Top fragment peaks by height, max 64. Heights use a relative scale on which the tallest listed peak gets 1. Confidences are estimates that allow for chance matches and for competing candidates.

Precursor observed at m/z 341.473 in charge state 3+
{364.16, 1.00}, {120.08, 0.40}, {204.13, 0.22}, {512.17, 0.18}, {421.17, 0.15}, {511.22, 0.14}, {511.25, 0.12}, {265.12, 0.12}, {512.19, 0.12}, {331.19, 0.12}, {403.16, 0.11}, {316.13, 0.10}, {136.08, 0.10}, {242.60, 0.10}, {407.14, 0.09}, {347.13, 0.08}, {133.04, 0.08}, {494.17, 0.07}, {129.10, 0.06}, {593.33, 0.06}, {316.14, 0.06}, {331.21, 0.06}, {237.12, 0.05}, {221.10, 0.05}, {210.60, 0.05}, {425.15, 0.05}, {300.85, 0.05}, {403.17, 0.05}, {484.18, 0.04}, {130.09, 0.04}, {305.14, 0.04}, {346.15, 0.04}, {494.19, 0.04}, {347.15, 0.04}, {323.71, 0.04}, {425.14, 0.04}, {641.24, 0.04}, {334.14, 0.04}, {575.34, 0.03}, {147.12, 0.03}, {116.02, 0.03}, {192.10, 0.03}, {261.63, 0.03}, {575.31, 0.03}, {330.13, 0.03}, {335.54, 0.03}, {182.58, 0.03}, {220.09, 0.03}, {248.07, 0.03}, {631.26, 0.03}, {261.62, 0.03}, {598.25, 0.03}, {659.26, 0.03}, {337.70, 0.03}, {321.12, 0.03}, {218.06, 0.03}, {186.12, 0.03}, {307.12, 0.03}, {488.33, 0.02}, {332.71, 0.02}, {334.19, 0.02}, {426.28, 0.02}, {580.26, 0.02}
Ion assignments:
204.13	y2 +GK
364.16	y3 +C[Carbamidomethyl]
182.58	y3^2
265.12	b2 +YT
425.15	b3 +C[Carbamidomethyl]
659.26	b5 +SF
130.09	y1-17
186.12	y2-18
347.13	y3-17
580.26	y5-18
421.17	y7-18^2
407.14	b3-18
494.17	b4-18
641.24	b5-18
237.12	a2
218.06	int(C[Carbamidomethyl]G)
248.07	int(C[Carbamidomethyl]S)
120.08	immonium F
136.08	immonium Y
Putative IDs:
  YTC[Carbamidomethyl]SFC[Carbamidomethyl]GK (95%)
Theoretical neutral mass: 1021.3997 Da | Explained intensity: 52% | Bond coverage: 4 of 7 | Neutral mass: 1021.397 Da | Order not shown by the fragments: Y1-T2, S4-F5, G7-K8

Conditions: Sample origin: Homo sapiens. Experimental condition: material: induced pluripotent stem cells; strain: 32R1-P32. Protease for the digest: trypsin. The data come from TripleTOF 5600.